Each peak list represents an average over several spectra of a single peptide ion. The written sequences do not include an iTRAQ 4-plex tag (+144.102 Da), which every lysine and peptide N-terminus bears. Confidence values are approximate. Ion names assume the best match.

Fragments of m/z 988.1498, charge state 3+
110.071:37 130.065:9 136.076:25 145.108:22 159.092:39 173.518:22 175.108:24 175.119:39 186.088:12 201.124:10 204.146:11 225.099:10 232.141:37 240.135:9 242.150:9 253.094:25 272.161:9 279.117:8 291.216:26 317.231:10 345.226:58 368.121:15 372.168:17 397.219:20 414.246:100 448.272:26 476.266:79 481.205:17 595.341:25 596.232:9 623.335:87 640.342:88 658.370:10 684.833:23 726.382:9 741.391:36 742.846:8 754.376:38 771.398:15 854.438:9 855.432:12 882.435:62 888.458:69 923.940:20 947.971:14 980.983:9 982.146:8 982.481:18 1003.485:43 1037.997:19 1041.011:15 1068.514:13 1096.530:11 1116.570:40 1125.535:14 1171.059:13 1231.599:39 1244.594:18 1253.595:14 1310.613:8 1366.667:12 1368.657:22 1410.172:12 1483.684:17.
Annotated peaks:
110.071 → immonium H
145.108 → intact tag
159.092 → immonium W
175.119 → y1
186.088 → int GQ
204.146 → a1
225.099 → int DH-CO
232.141 → b1
240.135 → int PAA
242.150 → int QL
253.094 → int DH
279.117 → int MF
317.231 → a2
345.226 → b2
368.121 → int DHD
372.168 → int QWG
397.219 → y4-NH3
414.246 → y4
448.272 → a3
476.266 → b3
481.205 → int LDHD
595.341 → a4
623.335 → b4
640.342 → y6
684.833 → y12^2
726.382 → a5
741.391 → y7
754.376 → b5
854.438 → a6
855.432 → y15^2
882.435 → b6
888.458 → y8
923.940 → b14^2
947.971 → y17^2
982.146 → prec-H2O^3
982.481 → prec-NH3^3
1003.485 → y9
1037.997 → b16^2
1041.011 → y18^2
1068.514 → b7
1096.530 → y19-NH3^2
1116.570 → y10
1125.535 → b8
1231.599 → y11
1253.595 → b9
1366.667 → b10
1368.657 → y12
1483.684 → y13
Candidate peptides:
* SLMFMQWGQLLDHDLDFTPEPAAR 99%
Intensity explained: 86%
Backbone bonds with an ion: 20 of 23

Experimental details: The sample originates from Plasmodium falciparum. Fragmentation was done with HCD.